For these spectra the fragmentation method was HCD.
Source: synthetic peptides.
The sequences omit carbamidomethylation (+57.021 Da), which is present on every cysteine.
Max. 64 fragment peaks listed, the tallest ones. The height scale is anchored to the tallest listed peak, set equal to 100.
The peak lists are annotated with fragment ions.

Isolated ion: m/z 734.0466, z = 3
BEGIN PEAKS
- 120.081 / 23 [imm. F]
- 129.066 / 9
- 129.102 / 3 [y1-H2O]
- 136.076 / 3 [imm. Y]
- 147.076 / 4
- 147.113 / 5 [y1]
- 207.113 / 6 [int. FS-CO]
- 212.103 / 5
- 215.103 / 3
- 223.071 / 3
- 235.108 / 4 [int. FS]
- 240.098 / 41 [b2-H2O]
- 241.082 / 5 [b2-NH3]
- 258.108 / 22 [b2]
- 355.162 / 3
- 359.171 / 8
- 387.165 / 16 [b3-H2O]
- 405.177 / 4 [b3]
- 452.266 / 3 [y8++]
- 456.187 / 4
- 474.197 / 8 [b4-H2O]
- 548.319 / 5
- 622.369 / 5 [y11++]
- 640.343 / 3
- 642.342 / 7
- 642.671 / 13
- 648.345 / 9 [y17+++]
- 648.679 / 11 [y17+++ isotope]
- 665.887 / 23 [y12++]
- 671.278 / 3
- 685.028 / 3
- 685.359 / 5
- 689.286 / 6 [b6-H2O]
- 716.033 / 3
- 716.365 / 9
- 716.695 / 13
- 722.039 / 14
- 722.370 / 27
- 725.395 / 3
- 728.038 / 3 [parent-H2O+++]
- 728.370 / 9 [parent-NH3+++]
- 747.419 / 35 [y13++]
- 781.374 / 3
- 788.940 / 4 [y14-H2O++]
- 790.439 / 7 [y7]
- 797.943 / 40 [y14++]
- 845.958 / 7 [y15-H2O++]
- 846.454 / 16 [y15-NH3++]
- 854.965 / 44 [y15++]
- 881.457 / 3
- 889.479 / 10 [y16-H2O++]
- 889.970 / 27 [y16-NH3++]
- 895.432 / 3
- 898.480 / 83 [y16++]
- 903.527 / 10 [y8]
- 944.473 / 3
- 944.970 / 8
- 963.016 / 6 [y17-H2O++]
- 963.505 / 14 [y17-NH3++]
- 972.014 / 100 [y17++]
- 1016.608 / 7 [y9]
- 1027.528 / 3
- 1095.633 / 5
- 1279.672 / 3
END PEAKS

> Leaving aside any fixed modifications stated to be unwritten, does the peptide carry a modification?
No.

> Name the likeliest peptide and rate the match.
EQFSNTYSNLILTARSLDK
Reliability: 0.99